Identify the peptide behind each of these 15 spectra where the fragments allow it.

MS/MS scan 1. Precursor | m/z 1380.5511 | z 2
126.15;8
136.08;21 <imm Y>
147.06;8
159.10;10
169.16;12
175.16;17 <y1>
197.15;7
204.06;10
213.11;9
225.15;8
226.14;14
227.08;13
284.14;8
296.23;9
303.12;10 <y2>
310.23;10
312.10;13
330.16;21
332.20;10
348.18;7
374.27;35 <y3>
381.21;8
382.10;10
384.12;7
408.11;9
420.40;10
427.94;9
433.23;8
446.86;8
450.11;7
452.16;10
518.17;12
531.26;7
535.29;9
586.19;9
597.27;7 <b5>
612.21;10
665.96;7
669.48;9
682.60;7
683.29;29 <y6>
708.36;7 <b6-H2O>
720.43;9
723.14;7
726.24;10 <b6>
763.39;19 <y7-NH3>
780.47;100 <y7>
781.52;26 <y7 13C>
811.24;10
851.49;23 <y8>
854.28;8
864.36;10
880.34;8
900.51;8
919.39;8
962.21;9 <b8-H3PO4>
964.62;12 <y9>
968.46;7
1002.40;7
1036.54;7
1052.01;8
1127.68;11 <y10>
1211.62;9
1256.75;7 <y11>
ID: WESHGES[Phospho]S[Phospho]SELDEYLAPPPDAQR
Reliability: low
Lower-ranked matches: WESHGES[Phospho]SS[Phospho]ELDEYLAPPPDAQR [very low]; WESHGESS[Phospho]S[Phospho]ELDEYLAPPPDAQR [very low]; WES[Phospho]HGESS[Phospho]SELDEYLAPPPDAQR [very low]
Positional isomers that this scan does not fully resolve.
From protein: NAC-alpha domain-containing protein 1 (Nacad, Q5SWP3)
Precursor neutral mass: 2759.088 Da

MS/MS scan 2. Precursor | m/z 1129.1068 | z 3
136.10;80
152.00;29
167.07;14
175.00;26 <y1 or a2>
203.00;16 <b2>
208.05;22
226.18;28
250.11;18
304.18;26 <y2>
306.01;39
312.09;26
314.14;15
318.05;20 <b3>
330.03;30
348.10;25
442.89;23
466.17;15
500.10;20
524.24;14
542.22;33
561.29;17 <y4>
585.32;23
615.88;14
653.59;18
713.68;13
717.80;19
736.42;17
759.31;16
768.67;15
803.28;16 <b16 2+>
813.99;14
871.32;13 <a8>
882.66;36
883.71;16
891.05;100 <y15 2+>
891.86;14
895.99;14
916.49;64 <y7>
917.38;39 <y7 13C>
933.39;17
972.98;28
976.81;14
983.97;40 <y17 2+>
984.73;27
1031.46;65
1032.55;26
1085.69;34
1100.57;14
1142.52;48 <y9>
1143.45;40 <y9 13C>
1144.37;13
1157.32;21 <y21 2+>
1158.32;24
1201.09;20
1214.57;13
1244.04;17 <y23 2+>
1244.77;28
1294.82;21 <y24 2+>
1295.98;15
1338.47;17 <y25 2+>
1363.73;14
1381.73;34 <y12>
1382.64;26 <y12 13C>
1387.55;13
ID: SDDES[Phospho]PSTSSGSSDADQRDPAAPEPEEQEER
Reliability: moderate
Lower-ranked matches: SDDESPS[Phospho]TSSGSSDADQRDPAAPEPEEQEER [very low]
Positional isomers that this scan does not fully resolve.
From protein: Ubiquitin-conjugating enzyme E2 E3 (Ube2e3, P52483)
Precursor neutral mass: 3384.299 Da

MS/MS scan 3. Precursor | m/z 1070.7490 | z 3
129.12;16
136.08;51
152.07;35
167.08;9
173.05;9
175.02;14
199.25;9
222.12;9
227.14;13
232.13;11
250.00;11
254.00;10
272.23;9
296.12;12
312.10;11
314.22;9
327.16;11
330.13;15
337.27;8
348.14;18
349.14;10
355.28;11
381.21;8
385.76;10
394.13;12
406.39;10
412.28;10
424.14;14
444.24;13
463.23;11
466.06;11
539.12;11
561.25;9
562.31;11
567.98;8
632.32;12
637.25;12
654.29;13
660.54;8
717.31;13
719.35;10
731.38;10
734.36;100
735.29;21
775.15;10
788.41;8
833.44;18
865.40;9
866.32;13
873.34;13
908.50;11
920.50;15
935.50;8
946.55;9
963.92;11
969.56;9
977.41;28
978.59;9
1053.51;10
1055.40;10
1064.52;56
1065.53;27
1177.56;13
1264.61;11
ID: not identified
Precursor neutral mass: 3209.225 Da

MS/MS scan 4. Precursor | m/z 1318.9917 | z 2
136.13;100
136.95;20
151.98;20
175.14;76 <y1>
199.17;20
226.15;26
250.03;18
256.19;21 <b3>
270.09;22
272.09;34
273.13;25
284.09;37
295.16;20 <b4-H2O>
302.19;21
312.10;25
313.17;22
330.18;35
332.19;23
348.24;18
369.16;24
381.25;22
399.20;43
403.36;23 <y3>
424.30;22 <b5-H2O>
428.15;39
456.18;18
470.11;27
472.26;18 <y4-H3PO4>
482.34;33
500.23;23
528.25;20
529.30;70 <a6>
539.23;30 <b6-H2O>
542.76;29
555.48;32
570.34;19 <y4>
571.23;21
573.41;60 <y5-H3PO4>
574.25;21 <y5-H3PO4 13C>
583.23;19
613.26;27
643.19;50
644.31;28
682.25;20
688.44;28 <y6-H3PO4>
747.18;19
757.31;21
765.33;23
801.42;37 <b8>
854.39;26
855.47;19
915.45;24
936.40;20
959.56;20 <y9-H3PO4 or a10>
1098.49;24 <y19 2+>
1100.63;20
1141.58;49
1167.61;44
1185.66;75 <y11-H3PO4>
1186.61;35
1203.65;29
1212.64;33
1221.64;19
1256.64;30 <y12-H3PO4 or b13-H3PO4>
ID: TGPGEDEDGEDT[Phospho]APESALDTS[Phospho]LDR
Reliability: moderate
Lower-ranked matches: T[Phospho]GPGEDEDGEDTAPESALDTS[Phospho]LDR [very low]
Positional isomers that this scan does not fully resolve.
From protein: Inverted formin-2 (Inf2, Q0GNC1)
Precursor neutral mass: 2635.969 Da

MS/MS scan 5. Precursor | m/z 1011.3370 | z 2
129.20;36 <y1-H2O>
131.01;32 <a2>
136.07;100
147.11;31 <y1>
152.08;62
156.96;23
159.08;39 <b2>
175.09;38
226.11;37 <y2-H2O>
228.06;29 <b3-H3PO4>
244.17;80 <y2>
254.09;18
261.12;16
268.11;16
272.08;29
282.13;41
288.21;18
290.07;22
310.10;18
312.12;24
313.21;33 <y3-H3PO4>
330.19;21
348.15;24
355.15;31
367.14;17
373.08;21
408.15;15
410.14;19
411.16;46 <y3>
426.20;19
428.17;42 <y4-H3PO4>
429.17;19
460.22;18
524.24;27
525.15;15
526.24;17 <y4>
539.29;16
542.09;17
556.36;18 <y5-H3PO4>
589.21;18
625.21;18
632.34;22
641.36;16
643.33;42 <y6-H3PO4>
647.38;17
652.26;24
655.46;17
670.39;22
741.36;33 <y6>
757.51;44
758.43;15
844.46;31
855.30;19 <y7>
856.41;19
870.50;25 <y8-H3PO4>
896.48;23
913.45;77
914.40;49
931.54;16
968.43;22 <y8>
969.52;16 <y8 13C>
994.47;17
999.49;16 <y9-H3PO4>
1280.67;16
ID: SAS[Phospho]SDT[Phospho]SEELNSQDS[Phospho]PK
Reliability: very low
Lower-ranked matches: SAS[Phospho]S[Phospho]DTSEELNSQDS[Phospho]PK [very low]; SAS[Phospho]SDTS[Phospho]EELNSQDS[Phospho]PK [very low]; SASS[Phospho]DTS[Phospho]EELNSQDS[Phospho]PK [very low]
Positional isomers that this scan does not fully resolve.
Precursor neutral mass: 2020.659 Da

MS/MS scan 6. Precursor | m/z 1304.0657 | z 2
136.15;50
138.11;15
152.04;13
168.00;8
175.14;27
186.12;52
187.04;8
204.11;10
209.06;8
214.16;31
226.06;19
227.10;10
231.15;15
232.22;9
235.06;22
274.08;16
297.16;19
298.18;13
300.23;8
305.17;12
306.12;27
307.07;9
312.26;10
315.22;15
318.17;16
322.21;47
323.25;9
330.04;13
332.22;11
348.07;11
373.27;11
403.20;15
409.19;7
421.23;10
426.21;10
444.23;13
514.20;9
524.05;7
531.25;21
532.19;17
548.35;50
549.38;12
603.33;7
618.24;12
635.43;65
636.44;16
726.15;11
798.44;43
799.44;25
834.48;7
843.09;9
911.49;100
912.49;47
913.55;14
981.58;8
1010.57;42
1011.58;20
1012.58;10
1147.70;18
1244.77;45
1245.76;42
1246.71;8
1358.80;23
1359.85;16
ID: unassigned
Precursor neutral mass: 2606.117 Da

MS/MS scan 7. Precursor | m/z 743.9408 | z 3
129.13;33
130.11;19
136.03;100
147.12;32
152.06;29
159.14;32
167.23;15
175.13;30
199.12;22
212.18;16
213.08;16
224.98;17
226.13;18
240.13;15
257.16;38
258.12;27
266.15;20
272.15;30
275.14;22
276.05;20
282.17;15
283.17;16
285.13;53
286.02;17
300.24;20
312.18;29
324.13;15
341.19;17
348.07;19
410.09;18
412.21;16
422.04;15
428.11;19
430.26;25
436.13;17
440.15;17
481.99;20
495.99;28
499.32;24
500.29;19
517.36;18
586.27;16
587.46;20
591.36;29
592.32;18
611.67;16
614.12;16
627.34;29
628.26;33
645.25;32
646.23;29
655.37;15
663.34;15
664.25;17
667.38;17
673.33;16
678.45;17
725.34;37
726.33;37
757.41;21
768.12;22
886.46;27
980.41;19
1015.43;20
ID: unassigned
Precursor neutral mass: 2228.801 Da

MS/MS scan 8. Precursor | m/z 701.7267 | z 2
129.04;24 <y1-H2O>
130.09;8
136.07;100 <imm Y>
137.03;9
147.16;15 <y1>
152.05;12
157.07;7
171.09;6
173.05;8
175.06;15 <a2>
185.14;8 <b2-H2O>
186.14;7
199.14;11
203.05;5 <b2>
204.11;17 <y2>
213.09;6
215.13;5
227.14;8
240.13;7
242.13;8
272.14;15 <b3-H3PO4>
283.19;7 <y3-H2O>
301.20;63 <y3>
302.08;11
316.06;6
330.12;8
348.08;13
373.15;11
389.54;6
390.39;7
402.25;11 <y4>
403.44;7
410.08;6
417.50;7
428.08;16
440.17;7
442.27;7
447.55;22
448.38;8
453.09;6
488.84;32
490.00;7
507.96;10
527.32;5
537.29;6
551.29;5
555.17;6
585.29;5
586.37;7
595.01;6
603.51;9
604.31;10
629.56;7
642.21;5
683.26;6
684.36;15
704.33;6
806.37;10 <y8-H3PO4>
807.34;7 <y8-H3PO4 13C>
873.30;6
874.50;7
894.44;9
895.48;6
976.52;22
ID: SDS[Phospho]EGS[Phospho]DYTPGK
Reliability: very low
Lower-ranked matches: SDS[Phospho]EGSDYT[Phospho]PGK [very low]; SDSEGS[Phospho]DYT[Phospho]PGK [very low]; SDSEGS[Phospho]DY[Phospho]TPGK [very low]
Positional isomers that this scan does not fully resolve.
From protein: Chromodomain-helicase-DNA-binding protein 4 (Chd4, Q6PDQ2)
Precursor neutral mass: 1401.439 Da

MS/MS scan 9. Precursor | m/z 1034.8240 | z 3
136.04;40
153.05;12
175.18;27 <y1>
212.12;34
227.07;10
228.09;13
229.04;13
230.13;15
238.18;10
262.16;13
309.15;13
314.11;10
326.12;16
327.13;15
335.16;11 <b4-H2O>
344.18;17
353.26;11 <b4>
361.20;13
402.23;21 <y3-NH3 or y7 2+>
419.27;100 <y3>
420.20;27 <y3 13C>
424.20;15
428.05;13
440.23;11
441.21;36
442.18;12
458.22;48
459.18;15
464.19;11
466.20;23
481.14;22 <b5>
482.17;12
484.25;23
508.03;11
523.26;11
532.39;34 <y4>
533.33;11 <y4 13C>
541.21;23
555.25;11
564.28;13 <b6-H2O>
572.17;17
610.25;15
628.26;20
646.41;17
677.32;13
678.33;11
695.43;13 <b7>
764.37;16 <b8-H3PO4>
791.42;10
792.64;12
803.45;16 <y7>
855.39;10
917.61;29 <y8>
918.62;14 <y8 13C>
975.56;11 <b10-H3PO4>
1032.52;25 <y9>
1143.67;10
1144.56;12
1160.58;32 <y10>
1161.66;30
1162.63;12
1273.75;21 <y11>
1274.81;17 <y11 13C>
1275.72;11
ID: PGPTQTLS[Phospho]PNGENNNDIIQDNGTIIPFR
Reliability: very high
Formula: C129H205N38O49P
Precursor mass error: +1.5 ppm
From protein: Microtubule-associated protein RP/EB family member 2 (Mapre2, Q8R001)
Precursor neutral mass: 3101.450 Da
Residues the ladder does not order: P1-T4, T6-L7, S8-I17, G22-I24, P26-F27

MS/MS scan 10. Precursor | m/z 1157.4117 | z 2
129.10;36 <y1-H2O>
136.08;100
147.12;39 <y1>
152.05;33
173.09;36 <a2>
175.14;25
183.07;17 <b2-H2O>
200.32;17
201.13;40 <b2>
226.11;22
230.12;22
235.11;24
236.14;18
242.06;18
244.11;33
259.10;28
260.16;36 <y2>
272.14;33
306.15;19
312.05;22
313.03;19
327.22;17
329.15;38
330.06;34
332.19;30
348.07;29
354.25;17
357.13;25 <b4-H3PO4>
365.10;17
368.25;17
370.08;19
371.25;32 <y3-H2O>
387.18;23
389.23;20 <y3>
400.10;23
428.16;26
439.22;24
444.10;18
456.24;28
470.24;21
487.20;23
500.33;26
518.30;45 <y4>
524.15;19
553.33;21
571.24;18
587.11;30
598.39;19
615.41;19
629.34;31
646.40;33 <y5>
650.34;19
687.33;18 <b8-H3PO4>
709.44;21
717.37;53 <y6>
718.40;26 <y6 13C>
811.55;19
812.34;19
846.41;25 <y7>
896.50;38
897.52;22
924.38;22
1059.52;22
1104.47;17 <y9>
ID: AES[Phospho]SDSGAES[Phospho]EEEEAQEELK
Reliability: very low
Lower-ranked matches: AESS[Phospho]DSGAES[Phospho]EEEEAQEELK [very low]; AESSDS[Phospho]GAES[Phospho]EEEEAQEELK [very low]; AES[Phospho]SDS[Phospho]GAESEEEEAQEELK [very low]
Positional isomers that this scan does not fully resolve.
From protein: Acyl-CoA-binding domain-containing protein 5 (Acbd5, Q5XG73)
Precursor neutral mass: 2312.809 Da

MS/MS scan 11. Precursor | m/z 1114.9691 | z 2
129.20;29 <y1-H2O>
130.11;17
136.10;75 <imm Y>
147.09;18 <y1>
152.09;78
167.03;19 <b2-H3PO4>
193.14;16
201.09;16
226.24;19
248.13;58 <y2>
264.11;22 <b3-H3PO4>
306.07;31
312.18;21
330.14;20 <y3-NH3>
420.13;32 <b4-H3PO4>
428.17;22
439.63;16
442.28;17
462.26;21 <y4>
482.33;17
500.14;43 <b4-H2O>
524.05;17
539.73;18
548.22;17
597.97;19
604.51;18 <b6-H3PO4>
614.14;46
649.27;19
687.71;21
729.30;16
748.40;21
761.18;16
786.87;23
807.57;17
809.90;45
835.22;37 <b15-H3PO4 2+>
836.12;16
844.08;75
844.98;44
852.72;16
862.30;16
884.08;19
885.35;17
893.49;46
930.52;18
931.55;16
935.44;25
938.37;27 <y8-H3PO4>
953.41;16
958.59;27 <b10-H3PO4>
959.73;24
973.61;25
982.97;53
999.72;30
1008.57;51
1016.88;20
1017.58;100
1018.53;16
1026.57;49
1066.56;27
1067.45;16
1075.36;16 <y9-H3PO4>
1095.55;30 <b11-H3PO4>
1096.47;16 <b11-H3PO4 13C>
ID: S[Phospho]PPRPSPGSLHYS[Phospho]DEDVTK
Reliability: high
Formula: C89H139N25O38P2
Precursor mass error: +2.2 ppm
From protein: Protein sidekick-2 (Sdk2, Q6V4S5)
Precursor neutral mass: 2227.924 Da
Residues the ladder does not order: S1-E15, D16-V17

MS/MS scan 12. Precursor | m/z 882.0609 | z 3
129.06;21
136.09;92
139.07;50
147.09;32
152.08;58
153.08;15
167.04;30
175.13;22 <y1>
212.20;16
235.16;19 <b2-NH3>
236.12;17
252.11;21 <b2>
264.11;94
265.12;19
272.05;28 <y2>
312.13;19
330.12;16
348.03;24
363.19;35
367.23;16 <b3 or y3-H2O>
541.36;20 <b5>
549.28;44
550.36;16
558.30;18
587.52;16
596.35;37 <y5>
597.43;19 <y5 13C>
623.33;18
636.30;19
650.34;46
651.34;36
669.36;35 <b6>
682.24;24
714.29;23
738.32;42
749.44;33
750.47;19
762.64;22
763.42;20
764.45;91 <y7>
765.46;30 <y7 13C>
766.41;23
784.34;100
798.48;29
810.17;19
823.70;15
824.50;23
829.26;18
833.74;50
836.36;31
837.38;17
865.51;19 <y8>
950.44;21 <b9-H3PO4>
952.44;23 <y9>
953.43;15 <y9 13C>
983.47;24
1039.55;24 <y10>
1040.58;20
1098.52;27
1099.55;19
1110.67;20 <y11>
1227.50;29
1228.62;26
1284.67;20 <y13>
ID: NHDSSQPTT[Phospho]PSQSSASSTPAPNLPR
Reliability: low
Lower-ranked matches: NHDSSQPT[Phospho]TPSQSSASSTPAPNLPR [very low]; NHDS[Phospho]SQPTTPSQSSASSTPAPNLPR [very low]; NHDSS[Phospho]QPTTPSQSSASSTPAPNLPR [very low]
Positional isomers that this scan does not fully resolve.
From protein: Multivesicular body subunit 12B (Mvb12b, Q6KAU4)
Precursor neutral mass: 2643.161 Da

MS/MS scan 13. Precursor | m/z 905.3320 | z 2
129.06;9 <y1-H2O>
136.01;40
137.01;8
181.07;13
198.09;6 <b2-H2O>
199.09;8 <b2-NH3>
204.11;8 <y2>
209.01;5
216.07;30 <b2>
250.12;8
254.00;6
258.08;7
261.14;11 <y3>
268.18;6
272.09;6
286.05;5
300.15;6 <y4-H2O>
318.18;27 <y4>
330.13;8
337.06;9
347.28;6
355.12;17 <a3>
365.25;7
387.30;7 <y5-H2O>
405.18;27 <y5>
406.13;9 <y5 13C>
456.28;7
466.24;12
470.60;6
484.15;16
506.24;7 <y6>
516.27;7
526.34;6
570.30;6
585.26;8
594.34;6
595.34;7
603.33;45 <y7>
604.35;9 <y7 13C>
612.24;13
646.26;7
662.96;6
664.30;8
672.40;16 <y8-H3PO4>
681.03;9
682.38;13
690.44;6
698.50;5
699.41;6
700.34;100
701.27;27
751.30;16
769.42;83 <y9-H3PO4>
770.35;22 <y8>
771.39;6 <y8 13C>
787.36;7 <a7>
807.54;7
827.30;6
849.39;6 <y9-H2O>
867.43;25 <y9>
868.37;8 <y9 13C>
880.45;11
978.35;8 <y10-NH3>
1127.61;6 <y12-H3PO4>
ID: SQS[Phospho]SDTEQPS[Phospho]PTSGGGK
Reliability: low
Lower-ranked matches: SQSSDT[Phospho]EQPS[Phospho]PTSGGGK [very low]; SQSS[Phospho]DTEQPS[Phospho]PTSGGGK [very low]
Positional isomers that this scan does not fully resolve.
From protein: Eukaryotic translation initiation factor 4B (Eif4b, Q8BGD9)
Precursor neutral mass: 1808.649 Da

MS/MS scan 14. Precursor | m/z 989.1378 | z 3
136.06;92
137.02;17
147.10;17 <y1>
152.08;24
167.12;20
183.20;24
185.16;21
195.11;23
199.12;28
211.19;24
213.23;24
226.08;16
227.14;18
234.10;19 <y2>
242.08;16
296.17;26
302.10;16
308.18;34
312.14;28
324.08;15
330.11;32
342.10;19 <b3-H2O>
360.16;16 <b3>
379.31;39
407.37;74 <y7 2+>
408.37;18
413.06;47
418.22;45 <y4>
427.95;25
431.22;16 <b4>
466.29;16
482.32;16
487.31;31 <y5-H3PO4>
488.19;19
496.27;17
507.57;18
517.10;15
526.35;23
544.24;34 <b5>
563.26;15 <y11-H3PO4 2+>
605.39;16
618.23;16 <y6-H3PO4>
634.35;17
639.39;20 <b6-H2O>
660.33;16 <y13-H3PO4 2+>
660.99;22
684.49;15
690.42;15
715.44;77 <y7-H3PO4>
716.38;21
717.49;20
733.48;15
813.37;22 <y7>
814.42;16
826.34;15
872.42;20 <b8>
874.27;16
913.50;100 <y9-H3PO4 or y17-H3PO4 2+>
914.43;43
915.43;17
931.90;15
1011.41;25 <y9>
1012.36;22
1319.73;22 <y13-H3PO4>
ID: ETEALLQSIGIS[Phospho]PEPPLVPTPMS[Phospho]PSSK
Reliability: high
Formula: C124H207N29O48P2S
Precursor mass error: +2.4 ppm
From protein: Cytoplasmic dynein 1 intermediate chain 1 (Dync1i1, O88485)
Precursor neutral mass: 2964.392 Da
Residues the ladder does not order: E1-E3, L6-S8, I9-V18, P19-T20, P21-S23, P24-S25

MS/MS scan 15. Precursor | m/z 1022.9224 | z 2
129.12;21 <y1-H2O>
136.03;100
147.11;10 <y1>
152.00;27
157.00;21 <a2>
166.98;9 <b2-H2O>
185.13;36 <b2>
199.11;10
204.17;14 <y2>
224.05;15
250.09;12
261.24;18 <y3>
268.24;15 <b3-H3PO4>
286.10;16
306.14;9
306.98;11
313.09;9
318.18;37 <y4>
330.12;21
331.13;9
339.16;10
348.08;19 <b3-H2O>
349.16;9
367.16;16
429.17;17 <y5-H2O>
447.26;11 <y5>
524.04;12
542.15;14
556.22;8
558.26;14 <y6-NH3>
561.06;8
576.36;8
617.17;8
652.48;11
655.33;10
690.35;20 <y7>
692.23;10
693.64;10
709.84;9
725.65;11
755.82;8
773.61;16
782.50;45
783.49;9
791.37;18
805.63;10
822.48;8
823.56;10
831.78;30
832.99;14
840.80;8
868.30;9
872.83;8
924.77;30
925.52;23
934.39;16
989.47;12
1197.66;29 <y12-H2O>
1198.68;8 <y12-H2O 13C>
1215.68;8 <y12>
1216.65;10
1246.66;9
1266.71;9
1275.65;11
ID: SPT[Phospho]PSLS[Phospho]PARNSDQEGGGK
Reliability: very low
Lower-ranked matches: SPTPS[Phospho]LS[Phospho]PARNSDQEGGGK [very low]; SPTPSLS[Phospho]PARNS[Phospho]DQEGGGK [very low]; S[Phospho]PTPSLS[Phospho]PARNSDQEGGGK [very low]
Positional isomers that this scan does not fully resolve.
Precursor neutral mass: 2043.830 Da

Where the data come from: Species sampled: Mus musculus. The mass spectrometer was Orbitrap Fusion Lumos. Expect fragment mass errors of up to 0.5 m/z.